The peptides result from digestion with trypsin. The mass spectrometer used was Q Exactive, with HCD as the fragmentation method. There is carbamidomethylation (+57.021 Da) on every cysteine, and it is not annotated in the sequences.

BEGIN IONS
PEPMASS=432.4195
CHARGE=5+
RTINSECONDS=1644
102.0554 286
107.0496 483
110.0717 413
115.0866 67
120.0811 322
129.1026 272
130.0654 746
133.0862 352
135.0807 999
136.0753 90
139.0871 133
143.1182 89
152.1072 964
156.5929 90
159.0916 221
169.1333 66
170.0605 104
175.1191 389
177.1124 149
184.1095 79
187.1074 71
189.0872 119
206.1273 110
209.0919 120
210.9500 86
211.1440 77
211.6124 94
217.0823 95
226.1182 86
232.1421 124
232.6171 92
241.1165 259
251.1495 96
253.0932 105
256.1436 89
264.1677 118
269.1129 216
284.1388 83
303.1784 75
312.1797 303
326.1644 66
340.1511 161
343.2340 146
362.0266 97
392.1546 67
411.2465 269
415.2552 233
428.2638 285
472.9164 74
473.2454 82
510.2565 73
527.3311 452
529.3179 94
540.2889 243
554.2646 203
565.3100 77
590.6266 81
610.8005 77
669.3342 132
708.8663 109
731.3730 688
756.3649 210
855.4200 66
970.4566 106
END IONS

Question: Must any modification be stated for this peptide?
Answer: Yes. Modification(s): crotonylation on K7.

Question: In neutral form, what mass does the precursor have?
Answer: In daltons, 2157.061, from (m/z − 1.00728) × 5.

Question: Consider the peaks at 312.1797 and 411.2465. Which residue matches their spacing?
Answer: The residue mass of valine (V) is 99.0684, which matches the gap of 99.0668.

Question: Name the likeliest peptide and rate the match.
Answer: NKPWSEK[Crotonyl]LHDVSEEVHR 85%

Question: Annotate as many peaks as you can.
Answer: 175.12 -> y1; 312.18 -> y2; 156.59 -> y2 2+; 411.25 -> y3; 206.13 -> y3 2+; 540.29 -> y4; 669.33 -> y5; 756.36 -> y6; 970.46 -> y8; 554.26 -> y9 2+; 610.80 -> y10 2+; 708.87 -> y11 2+; 472.92 -> y11 3+; 326.16 -> y5-H2O 2+; 226.12 -> b2-NH3; 102.06 -> Imm-E; 110.07 -> Imm-H; 159.09 -> Imm-W

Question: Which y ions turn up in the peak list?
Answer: y1, y2, y3, y4, y5, y6, y8, y9, y10 and y11.

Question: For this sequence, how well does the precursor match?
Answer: Taking 432.4193 as the calculated m/z, the error equals +0.4 ppm.

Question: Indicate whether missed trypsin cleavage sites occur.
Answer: Missed sites: 0.

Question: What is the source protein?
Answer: RNA polymerase sigma factor RpoD (rpoD, P00579), residues 323 to 339.